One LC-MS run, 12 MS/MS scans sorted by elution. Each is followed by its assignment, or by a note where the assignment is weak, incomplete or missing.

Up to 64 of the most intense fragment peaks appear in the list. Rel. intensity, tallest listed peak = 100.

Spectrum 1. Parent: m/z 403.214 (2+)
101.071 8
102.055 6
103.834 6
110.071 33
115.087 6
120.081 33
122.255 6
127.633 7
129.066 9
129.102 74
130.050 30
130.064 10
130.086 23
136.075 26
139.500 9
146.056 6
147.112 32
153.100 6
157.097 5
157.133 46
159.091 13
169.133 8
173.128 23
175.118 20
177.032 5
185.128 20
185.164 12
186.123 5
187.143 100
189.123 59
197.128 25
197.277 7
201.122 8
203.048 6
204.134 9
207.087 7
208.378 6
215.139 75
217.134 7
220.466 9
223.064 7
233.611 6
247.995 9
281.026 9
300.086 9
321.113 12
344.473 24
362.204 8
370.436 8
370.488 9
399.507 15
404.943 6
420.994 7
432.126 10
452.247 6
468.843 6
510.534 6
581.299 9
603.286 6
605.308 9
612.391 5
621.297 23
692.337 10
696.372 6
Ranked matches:
1. LAGW[+15.9949]GASK [0.70]
Explained peaks: 129.102 is y1-18, 157.133 is a2, 147.112 is y1, 621.297 is y6, 130.086 is y1-17, 185.128 is b2, 159.091 is immonium W, 692.337 is y7, 362.204 is y4, 603.286 is y6-18

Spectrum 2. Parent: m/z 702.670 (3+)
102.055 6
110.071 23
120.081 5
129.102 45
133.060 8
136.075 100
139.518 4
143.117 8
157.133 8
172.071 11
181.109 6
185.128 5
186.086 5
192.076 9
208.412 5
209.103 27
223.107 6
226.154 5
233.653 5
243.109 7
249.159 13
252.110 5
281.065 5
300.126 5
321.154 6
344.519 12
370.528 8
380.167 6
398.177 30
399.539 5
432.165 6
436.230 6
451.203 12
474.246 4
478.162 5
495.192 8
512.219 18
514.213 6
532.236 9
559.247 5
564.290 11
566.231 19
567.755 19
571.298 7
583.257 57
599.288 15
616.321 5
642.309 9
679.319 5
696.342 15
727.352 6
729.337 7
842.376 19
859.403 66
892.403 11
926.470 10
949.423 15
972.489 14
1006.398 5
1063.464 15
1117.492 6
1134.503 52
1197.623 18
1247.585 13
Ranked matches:
1. KPTDAESYGNAIYIANHQN [0.99]
Explained peaks: 136.075 is immonium Y, 859.403 is y7, 583.257 is y5, 1134.503 is b11, 398.177 is y3, 110.071 is immonium H, 567.755 is b11(2+), 566.231 is y5-17, 842.376 is y7-17, 512.219 is y4, 949.423 is b9, 696.342 is y6, 1063.464 is b10, 599.288 is y11-17(2+), 972.489 is y8, 1247.585 is b12, 451.203 is int ANHQ, 172.071 is int GN, 892.403 is b8, 642.309 is b6, 532.236 is b10(2+), 495.192 is y4-17, 157.133 is int AI-28, 133.060 is y1, 243.109 is y2-18, 729.337 is b7, 380.167 is y3-18, 514.213 is int PTDAE, 436.230 is int IANH, 102.055 is immonium E, 559.247 is b11-17(2+), 185.128 is int AI, 679.319 is y6-17, 226.154 is b2, 252.110 is int NH, 186.086 is int NA

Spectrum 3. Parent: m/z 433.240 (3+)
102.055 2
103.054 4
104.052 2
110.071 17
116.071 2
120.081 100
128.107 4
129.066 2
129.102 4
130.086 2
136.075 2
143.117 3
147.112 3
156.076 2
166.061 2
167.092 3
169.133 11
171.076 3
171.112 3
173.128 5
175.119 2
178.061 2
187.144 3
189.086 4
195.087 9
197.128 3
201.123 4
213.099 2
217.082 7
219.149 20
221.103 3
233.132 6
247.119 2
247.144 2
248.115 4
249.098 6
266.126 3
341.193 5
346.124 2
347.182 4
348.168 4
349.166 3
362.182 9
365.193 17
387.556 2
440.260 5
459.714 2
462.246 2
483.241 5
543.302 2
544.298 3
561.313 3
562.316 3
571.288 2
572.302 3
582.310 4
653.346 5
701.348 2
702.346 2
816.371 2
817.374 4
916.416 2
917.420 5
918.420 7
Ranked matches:
1. M[+15.9949]IGLTIAVHNGR [0.45]
Explained peaks: 110.071 is immonium H, 233.132 is a2, 483.241 is y4, 653.346 is y6, 582.310 is y5, 197.128 is b2-64, 104.052 is immonium M, 175.119 is y1

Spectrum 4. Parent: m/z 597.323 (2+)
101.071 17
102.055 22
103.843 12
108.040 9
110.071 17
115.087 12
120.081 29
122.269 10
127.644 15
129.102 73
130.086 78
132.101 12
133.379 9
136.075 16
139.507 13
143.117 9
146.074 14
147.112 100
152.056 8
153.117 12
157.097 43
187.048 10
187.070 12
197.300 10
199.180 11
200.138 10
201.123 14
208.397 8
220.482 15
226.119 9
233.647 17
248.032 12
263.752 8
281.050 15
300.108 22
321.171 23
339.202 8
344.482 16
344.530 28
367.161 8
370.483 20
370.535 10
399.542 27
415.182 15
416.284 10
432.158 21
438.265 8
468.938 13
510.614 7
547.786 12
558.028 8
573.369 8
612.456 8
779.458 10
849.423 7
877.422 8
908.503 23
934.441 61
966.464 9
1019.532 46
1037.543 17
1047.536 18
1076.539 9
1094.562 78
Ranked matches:
1. VGEEVEIVGIK and a sodium ion in place of a proton (+21.982 Da), position not fixed by the fragments [0.90]
Explained peaks: 147.112 is y1, 130.086 is y1-17, 1094.562 is y10, 129.102 is a2, 934.441 is b9, 1019.532 is y9-18, 157.097 is b2, 908.503 is y8, 102.055 is immonium E, 1047.536 is b10, 1037.543 is y9, 415.182 is b4, 187.070 is int GE, 547.786 is y10(2+), 416.284 is y4, 779.458 is y7, 877.422 is b8, 849.423 is a8

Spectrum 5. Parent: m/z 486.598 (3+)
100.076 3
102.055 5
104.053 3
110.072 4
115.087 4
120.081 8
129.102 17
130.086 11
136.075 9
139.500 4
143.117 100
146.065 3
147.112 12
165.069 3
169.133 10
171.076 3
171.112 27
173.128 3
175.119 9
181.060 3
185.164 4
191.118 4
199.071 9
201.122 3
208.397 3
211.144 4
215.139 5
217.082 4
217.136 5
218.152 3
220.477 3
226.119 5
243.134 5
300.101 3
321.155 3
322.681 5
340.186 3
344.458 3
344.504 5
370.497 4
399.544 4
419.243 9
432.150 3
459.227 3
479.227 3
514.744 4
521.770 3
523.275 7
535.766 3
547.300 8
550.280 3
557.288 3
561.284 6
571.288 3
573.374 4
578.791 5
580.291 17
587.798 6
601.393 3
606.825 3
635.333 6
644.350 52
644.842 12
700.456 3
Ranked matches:
1. AVLEVAGVHNVLAK with a calcium ion in place of two protons (+37.947 Da); the site is not settled [0.35]
Explained peaks: 143.117 is a2, 644.350 is y12(2+), 171.112 is b2, 129.102 is y1-18, 147.112 is y1, 130.086 is y1-17, 419.243 is y8(2+), 587.798 is y11(2+), 635.333 is y12-18(2+), 578.791 is y11-18(2+), 110.072 is immonium H, 514.744 is b10(2+), 218.152 is y2, 201.122 is y2-17

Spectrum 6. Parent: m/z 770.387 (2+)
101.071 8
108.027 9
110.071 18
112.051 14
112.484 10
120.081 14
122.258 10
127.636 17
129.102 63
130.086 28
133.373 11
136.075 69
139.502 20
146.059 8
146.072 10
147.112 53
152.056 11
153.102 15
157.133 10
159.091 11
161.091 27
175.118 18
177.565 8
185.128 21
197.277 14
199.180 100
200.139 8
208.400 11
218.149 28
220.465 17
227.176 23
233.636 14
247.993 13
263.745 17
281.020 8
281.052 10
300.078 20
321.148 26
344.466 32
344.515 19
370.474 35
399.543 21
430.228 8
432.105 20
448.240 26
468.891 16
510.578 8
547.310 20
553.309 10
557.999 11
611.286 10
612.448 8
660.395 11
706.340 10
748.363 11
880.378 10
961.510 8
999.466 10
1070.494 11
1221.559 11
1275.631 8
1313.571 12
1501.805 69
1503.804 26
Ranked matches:
1. LIDQATAEIVETAK with a potassium ion in place of a proton (+37.956 Da); the site is not settled [0.90]
Explained peaks: 199.180 is a2, 129.102 is y1-18, 147.112 is y1, 218.149 is y2, 130.086 is y1-17, 448.240 is y4, 227.176 is b2, 547.310 is y5, 1221.559 is b11, 660.395 is y6, 1070.494 is y10, 880.378 is b8, 999.466 is y9, 200.139 is y2-18, 101.071 is immonium Q, 430.228 is y4-18

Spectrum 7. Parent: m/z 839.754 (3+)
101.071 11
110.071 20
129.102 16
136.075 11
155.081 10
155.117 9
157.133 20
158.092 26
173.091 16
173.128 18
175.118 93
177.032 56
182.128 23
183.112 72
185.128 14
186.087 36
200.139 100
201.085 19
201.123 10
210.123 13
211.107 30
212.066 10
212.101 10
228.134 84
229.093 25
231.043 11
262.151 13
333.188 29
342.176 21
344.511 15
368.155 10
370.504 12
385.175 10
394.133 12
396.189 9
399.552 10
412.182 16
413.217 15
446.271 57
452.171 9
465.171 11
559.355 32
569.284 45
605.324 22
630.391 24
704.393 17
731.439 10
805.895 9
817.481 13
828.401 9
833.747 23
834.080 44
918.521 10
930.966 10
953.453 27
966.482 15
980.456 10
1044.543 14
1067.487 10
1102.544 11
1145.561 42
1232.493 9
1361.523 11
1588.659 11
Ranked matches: unassigned

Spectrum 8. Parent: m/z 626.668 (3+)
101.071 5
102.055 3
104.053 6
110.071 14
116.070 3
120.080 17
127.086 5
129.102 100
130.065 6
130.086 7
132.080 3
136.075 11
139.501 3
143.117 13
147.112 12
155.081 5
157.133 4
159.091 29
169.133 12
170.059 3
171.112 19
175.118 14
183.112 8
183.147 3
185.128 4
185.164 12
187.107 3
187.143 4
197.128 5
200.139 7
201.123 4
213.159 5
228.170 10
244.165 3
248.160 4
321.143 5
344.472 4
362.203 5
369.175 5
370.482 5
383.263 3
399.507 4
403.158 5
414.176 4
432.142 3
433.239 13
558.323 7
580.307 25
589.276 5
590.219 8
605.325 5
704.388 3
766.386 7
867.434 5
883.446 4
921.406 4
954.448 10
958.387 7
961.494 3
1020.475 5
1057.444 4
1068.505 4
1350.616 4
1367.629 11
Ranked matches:
1. LGIVKPW[+15.9949]NSTWFANTK [0.65]
2. LGIVKP[+15.9949]WNSTWFANTK [0.10]
Explained peaks (top candidate): 129.102 is y1-18, 159.091 is immonium W, 580.307 is y5, 171.112 is b2, 120.080 is immonium F, 433.239 is y4, 143.117 is a2, 147.112 is y1, 1367.629 is y11, 766.386 is y6, 130.086 is y1-17, 867.434 is y7, 362.203 is y3, 414.176 is int PW[+15.9949]N, 248.160 is y2, 1350.616 is y11-17, 1068.505 is y9, 116.070 is y2-17(2+), 383.263 is b4

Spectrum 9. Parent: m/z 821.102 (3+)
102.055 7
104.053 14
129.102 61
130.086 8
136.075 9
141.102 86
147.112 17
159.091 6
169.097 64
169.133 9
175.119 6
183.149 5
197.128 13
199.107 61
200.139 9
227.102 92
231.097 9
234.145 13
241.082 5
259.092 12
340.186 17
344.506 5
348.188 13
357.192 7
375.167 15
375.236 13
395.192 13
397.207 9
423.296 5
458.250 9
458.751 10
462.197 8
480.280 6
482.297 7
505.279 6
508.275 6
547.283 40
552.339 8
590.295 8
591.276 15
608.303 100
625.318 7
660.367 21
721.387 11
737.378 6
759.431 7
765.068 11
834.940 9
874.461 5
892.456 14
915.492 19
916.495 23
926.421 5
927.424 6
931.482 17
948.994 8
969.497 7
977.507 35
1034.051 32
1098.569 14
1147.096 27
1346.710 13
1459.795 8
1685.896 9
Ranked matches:
1. PAPELGLDTSRPIMYVLPYNSK [0.99]
Explained peaks: 608.303 is y5, 227.102 is int PE, 141.102 is a2, 169.097 is b2, 199.107 is int PE-28, 129.102 is y1-18, 547.283 is b6-18, 977.507 is y17(2+), 1034.051 is y18(2+), 1147.096 is y20(2+), 660.367 is b7-18, 147.112 is y1, 340.186 is int PEL, 375.167 is int PYN, 591.276 is y5-17, 892.456 is y15(2+), 104.053 is immonium M, 1098.569 is y19(2+), 348.188 is y3, 395.192 is b4, 234.145 is y2, 721.387 is y6, 765.068 is y20(3+), 834.940 is y14(2+), 397.207 is int PELG, 136.075 is immonium Y, 130.086 is y1-17, 948.994 is y16(2+), 590.295 is y5-18, 462.197 is int PYNS, 625.318 is int PELGLD, 102.055 is immonium E, 508.275 is b5, 480.280 is a5

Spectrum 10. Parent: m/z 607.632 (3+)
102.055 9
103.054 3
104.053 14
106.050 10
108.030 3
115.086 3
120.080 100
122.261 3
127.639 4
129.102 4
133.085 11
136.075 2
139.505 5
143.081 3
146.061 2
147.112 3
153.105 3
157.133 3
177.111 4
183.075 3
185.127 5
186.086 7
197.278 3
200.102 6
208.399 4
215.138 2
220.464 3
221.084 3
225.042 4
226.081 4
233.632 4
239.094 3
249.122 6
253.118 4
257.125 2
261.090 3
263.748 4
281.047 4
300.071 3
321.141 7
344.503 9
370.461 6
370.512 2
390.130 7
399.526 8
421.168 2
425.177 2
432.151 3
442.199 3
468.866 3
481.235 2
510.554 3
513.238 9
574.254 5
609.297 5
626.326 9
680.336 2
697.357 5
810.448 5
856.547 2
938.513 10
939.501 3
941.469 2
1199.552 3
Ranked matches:
1. AQQNAIALMEEIAANFS [0.99]
Explained peaks: 120.080 is immonium F, 104.053 is immonium M, 106.050 is y1, 513.238 is b5, 626.326 is b6, 102.055 is immonium E, 186.086 is int NA, 390.130 is int MEE, 200.102 is b2, 185.127 is int AI, 609.297 is b6-17, 697.357 is b7, 810.448 is b8, 253.118 is y2, 143.081 is int AA, 1199.552 is b11, 115.086 is int AA-28, 442.199 is b4, 183.075 is b2-17, 157.133 is int AI-28, 261.090 is int ME, 421.168 is y4-17, 425.177 is b4-17, 680.336 is b7-17, 257.125 is int QQ, 941.469 is b9

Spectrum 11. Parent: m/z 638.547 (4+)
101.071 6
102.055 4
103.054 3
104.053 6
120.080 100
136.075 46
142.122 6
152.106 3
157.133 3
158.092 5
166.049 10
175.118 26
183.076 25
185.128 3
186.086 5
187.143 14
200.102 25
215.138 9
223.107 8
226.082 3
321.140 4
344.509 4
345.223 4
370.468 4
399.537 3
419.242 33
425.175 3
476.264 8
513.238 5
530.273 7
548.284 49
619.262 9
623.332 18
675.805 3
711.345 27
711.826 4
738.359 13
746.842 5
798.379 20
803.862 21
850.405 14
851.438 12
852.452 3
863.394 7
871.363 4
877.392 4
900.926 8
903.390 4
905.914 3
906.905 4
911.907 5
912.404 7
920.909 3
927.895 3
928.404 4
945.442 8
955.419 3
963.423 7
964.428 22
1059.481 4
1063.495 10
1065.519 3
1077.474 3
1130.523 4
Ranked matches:
1. AQQNAIALMEEIAANFSYEMIR plus a calcium ion in place of two protons (+37.947 Da), site not determined [0.90]
Explained peaks: 120.080 is immonium F, 548.284 is y4, 136.075 is immonium Y, 419.242 is y3, 711.345 is y5, 175.118 is y1, 183.076 is b2-17, 200.102 is b2, 798.379 is y6, 945.442 is y7, 963.423 is y16(2+), 530.273 is y4-18, 101.071 is immonium Q, 104.053 is immonium M, 186.086 is int NA, 158.092 is y1-17, 513.238 is b5, 871.363 is y14(2+), 928.404 is y15(2+)+i, 1130.523 is y9, 1059.481 is y8, 102.055 is immonium E, 157.133 is int AI-28, 425.175 is b4-17, 927.895 is y15(2+), 185.128 is int AI

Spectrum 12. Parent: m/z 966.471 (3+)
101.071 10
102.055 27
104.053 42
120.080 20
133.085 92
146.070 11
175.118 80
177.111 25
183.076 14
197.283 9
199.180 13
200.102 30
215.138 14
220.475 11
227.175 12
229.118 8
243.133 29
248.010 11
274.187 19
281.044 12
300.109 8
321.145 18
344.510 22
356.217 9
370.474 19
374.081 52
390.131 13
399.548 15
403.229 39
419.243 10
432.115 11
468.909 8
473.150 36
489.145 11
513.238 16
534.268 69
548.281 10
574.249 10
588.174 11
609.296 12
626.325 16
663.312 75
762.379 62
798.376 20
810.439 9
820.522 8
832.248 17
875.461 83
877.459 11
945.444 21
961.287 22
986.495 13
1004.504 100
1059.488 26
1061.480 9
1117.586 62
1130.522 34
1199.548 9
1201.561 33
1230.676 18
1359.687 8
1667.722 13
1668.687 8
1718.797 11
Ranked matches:
1. IVFLNKCDM[+15.9949]VDDEELLELVEMEVR [0.90]
Explained peaks: 1004.504 is y8, 875.461 is y7, 175.118 is y1, 663.312 is y5, 534.268 is y4, 1117.586 is y9, 762.379 is y6, 104.053 is immonium M, 403.229 is y3, 243.133 is int EL, 102.055 is immonium E, 120.080 is immonium F, 274.187 is y2, 1230.676 is y10, 215.138 is int EL-28, 390.131 is int EME, 986.495 is y8-18, 1667.722 is b14, 199.180 is int LL-28, 227.175 is int LL, 1718.797 is y14, 489.145 is int DDEE, 356.217 is int ELL, 229.118 is int VE

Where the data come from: A multicistronic plasmid carrying several genes relevant to a synthetic cell, forming a partial minimal genome, was expressed in the recombinant PURE cell-free system. For digestion, trypsin was used. Data were collected on Q Exactive.